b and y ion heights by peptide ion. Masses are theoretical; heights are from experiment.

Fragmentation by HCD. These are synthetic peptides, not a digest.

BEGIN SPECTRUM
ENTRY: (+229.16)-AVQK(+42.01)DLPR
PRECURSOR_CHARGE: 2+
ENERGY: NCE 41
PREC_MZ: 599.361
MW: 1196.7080
peak|m/z|abundance|assignment
1|175.119|100|y1
2|272.172|36|y2
3|301.207|37|b1
4|349.724|6|b4 2+
5|385.256|93|y3
6|400.276|60|b2
7|500.283|4|y4
8|528.334|29|b3
9|698.440|8|b4
10|798.447|9|y6
11|813.467|82|b5
12|897.515|11|y7
13|926.551|5|b6
END SPECTRUM

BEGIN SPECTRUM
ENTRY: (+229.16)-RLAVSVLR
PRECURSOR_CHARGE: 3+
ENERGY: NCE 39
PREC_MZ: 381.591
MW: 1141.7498
peak|m/z|abundance|assignment
1|175.119|100|y1
2|193.639|31|b1 2+
3|194.139|5|y3 2+
4|250.181|3|b2 2+
5|285.700|9|b3 2+
6|288.203|20|y2
7|335.234|7|b4 2+
8|378.750|53|b5 2+
9|379.250|18|y7 2+
10|386.271|4|b1
11|387.271|17|y3
12|428.284|17|b6 2+
13|474.303|74|y4
14|484.826|4|b7 2+
15|570.393|3|b3
16|573.372|17|y5
17|644.409|12|y6
18|669.461|2|b4
19|756.493|10|b5
20|757.493|13|y7
21|855.561|2|b6
END SPECTRUM

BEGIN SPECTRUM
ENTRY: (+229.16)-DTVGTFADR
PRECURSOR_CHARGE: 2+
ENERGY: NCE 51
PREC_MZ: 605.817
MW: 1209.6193
peak|m/z|abundance|assignment
1|175.119|100|y1
2|290.146|6|y2
3|345.197|44|b1
4|361.183|5|y3
5|446.245|65|b2
6|508.251|8|y4
7|545.313|26|b3
8|602.335|48|b4
9|666.321|5|y6
10|703.382|17|b5
11|866.437|7|y8
END SPECTRUM

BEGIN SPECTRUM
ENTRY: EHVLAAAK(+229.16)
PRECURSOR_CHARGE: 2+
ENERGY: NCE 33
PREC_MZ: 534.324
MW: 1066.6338
peak|m/z|abundance|assignment
1|267.109|99|b2
2|366.177|97|b3
3|376.276|31|y1
4|447.313|45|y2
5|469.803|6|y7 2+
6|479.261|20|b4
7|518.350|76|y3
8|550.298|11|b5
9|589.387|95|y4
10|621.336|13|b6
11|702.471|100|y5
12|801.540|57|y6
END SPECTRUM

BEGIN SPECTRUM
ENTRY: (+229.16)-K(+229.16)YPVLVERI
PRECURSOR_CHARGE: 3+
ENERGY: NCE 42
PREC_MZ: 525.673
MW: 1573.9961
peak|m/z|abundance|assignment
1|132.102|4|y1
2|288.203|24|y2
3|294.218|61|b1 2+
4|375.749|65|b2 2+
5|417.246|4|y3
6|424.276|13|b3 2+
7|473.810|100|b4 2+
8|516.314|22|y4
9|530.352|87|b5 2+
10|579.886|24|b6 2+
11|587.428|11|b1
12|629.398|20|y5
13|644.407|20|b7 2+
14|728.466|9|y6
15|750.491|4|b2
16|825.519|26|y7
17|946.613|2|b4
18|988.583|11|y8
19|1059.697|2|b5
END SPECTRUM

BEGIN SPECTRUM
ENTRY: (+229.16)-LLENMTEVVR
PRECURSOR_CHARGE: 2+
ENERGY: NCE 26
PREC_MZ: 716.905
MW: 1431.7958
peak|m/z|abundance|assignment
1|175.119|97|y1
2|274.187|8|y2
3|343.254|100|b1
4|373.256|49|y3
5|456.338|47|b2
6|585.381|50|b3
7|603.346|8|y5
8|699.424|22|b4
9|734.387|13|y6
10|830.464|23|b5
11|848.429|50|y7
12|931.512|13|b6
13|977.472|46|y8
14|1060.555|70|b7
15|1090.556|79|y9
16|1159.623|51|b8
17|1258.691|49|b9
END SPECTRUM

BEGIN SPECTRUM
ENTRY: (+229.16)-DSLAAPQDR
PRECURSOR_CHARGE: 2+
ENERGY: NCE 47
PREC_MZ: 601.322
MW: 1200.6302
peak|m/z|abundance|assignment
1|175.119|100|y1
2|290.146|8|y2
3|345.197|34|b1
4|418.204|2|y3
5|432.229|43|b2
6|515.257|22|y4
7|545.313|55|b3
8|586.294|9|y5
9|616.350|81|b4
10|657.331|10|y6
11|687.387|31|b5
12|770.416|4|y7
13|857.448|25|y8
END SPECTRUM

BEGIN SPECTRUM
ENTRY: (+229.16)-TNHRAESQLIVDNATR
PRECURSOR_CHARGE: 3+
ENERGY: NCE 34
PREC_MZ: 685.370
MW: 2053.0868
peak|m/z|abundance|assignment
1|175.119|50|y1
2|369.714|17|b4 2+
3|461.247|100|y4
4|469.754|22|b6 2+
5|513.270|11|b7 2+
6|576.274|11|y5
7|577.299|33|b8 2+
8|633.841|39|b9 2+
9|675.342|28|y6
10|690.383|33|b10 2+
11|739.917|17|b11 2+
12|788.426|22|y7
13|797.431|83|b12 2+
14|805.424|6|y14 2+
15|854.452|22|b13 2+
16|889.971|11|b14 2+
17|901.510|11|y8
18|940.495|11|b15 2+
19|1116.601|6|y10
END SPECTRUM

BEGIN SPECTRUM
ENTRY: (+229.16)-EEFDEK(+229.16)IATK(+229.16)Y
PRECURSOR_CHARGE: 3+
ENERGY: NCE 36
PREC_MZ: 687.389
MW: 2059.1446
peak|m/z|abundance|assignment
1|359.213|28|b1
2|488.255|30|b2
3|539.339|21|y2
4|591.387|18|y6 2+
5|618.829|27|b6 2+
6|635.324|14|b3
7|640.387|32|y3
8|655.908|64|y7 2+
9|675.371|19|b7 2+
10|710.890|16|b8 2+
11|711.424|63|y4
12|713.421|11|y8 2+
13|750.351|100|b4
14|761.414|9|b9 2+
15|786.956|8|y9 2+
16|824.508|28|y5
17|851.477|10|y10 2+
18|879.393|22|b5
19|1236.651|5|b6
END SPECTRUM

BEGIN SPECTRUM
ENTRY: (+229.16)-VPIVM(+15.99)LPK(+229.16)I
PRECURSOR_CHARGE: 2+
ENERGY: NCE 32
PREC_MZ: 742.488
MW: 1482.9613
peak|m/z|abundance|assignment
1|329.239|100|b1
2|426.291|2|b2
3|473.304|1|y6 2+
4|539.375|5|b3
5|578.372|20|y8 2+
6|586.413|33|y3
7|638.444|5|b4
8|676.941|3|b8 2+
9|699.497|7|y4
10|785.479|2|b5
11|846.532|4|y5
12|898.563|3|b6
13|945.600|3|y6
14|1155.737|23|y8
END SPECTRUM